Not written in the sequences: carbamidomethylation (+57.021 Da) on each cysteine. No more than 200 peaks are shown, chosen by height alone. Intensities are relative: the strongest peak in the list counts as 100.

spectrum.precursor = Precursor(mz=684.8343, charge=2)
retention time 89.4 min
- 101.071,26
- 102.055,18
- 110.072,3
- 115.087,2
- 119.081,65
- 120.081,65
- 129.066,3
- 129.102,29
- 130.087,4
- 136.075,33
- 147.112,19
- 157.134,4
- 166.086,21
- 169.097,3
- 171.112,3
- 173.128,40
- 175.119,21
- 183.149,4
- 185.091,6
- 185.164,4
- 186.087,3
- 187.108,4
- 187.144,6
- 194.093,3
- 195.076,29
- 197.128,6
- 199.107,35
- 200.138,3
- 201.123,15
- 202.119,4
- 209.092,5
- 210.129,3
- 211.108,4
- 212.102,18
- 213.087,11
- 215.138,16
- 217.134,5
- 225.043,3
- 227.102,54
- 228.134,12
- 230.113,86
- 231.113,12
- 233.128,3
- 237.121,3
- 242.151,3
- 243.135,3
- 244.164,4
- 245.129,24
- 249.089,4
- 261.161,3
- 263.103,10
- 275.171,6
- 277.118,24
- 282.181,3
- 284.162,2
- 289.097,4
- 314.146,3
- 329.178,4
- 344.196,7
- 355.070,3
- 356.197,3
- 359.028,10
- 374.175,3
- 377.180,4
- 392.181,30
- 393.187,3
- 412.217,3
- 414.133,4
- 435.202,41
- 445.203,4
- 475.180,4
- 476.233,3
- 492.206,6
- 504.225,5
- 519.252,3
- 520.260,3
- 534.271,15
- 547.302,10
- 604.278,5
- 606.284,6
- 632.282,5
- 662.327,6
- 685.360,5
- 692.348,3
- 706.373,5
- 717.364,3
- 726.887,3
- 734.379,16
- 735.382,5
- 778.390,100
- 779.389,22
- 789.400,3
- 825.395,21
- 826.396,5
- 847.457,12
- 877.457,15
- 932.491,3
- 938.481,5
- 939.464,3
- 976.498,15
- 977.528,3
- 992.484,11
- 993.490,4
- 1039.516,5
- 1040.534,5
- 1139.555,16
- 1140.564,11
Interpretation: TQFDVPFVCGAK (confident)
Formula: C62H93N15O18S
Calculated mass: 1367.6544 Da
Explained intensity: 44%
Cleavages seen: 8 of 11
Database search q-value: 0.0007
Precursor neutral mass: 1367.654 Da
Ions assigned: 101.071 -> Q immonium; 120.081 -> F immonium; 129.102 -> y1-H2O; 130.087 -> y1-NH3; 147.112 -> y1; 200.138 -> y2-H2O; 201.123 -> y2-NH3; 202.119 -> a2; 212.102 -> b2-H2O; 213.087 -> b2-NH3; 230.113 -> b2; 231.113 -> b2 M+1; 275.171 -> y3; 289.097 -> int(CGA); 344.196 -> int(VPF); 377.180 -> b3; 435.202 -> y4; 475.180 -> b4-NH3; 492.206 -> b4; 504.225 -> int(PFVC); 534.271 -> y5; 632.282 -> int(PFVCGA); 778.390 -> y7; 779.389 -> y7 M+1; 877.457 -> y8; 992.484 -> y9; 993.490 -> y9 M+1; 1139.555 -> y10; 1140.564 -> y10 M+1

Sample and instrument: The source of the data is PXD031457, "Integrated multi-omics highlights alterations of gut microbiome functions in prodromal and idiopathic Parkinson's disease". Experimental condition: organism: human gut metagenome; material: feces. Proteins were digested with trypsin. MS used: Q Exactive HF.